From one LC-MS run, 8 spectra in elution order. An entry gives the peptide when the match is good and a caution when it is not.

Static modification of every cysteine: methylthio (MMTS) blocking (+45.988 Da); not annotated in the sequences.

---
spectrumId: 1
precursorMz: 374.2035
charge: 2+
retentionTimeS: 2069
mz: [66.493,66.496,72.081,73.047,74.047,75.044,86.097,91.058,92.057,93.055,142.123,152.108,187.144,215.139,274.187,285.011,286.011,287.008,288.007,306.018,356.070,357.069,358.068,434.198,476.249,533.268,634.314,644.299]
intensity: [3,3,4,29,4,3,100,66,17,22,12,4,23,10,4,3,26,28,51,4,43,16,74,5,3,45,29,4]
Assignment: LTGSDRV
Match probability: 0.98
Runners-up: none
Mods: none | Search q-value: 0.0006 | From protein: 26S proteasome regulatory subunit RPN7 (RPN7, Q06103) | Position in protein: 423-429 | Order taken from the database: S4-D5, R6-V7
Explained peaks: 86.10 is Imm-L/I; 533.27 is y5+; 634.31 is y6+; 187.14 is a2+; 215.14 is b2+; 274.19 is y2+; 72.08 is Imm-V; 476.25 is y4+

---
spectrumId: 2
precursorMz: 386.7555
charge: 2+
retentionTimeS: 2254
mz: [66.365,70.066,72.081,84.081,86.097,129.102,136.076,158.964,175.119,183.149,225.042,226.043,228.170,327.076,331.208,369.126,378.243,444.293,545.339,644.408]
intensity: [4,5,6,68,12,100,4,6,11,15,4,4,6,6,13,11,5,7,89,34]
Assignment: KVTIVGR
Match probability: 0.99
Runners-up: none
Mods: none | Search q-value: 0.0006 | From protein: Homoserine dehydrogenase (HOM6, P31116) | Position in protein: 223-229 | Order taken from the database: V5-G6
Explained peaks: 545.34 is y5+; 84.08 is Imm-K-NH3; 644.41 is y6+; 331.21 is y3+; 86.10 is Imm-L/I; 175.12 is y1+; 444.29 is y4+; 72.08 is Imm-V; 228.17 is b2+; 378.24 is precursor-NH3++

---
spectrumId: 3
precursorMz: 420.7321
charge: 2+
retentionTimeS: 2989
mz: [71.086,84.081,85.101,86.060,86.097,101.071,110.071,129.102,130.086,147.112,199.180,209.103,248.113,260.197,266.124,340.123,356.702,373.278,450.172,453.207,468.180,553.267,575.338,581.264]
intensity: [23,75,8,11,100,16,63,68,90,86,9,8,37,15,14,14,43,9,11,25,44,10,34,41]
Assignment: no confident match

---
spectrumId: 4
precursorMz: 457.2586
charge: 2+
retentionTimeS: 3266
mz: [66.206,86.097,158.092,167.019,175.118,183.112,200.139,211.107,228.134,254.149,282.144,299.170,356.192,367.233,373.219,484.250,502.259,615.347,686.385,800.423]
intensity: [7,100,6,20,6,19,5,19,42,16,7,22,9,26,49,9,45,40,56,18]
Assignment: none found

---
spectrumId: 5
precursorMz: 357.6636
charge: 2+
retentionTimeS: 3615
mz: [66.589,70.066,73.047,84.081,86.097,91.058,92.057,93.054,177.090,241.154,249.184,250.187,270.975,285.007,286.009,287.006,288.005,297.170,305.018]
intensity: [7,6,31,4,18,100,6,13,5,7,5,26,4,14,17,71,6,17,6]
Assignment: not identified

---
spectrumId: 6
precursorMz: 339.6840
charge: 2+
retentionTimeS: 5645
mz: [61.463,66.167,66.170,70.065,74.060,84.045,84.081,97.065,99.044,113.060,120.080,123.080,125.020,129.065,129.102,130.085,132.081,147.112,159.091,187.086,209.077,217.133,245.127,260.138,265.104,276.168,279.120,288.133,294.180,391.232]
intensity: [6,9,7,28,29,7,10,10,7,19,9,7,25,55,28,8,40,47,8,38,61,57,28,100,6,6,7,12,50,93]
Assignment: no peptide assigned

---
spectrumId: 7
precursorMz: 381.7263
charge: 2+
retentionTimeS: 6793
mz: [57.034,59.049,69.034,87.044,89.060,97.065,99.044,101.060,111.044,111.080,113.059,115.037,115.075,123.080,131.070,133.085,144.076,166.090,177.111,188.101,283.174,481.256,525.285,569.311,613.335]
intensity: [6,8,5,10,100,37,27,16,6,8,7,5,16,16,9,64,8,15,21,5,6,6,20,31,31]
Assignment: no confident match

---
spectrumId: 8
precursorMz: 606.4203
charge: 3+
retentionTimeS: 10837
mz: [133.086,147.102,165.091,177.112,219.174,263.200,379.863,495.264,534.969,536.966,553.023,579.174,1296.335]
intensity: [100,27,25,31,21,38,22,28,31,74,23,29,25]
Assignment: unidentified

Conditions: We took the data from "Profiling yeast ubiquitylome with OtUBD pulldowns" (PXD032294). Sample: Saccharomyces cerevisiae. Protease: trypsin. Spectra from Q Exactive.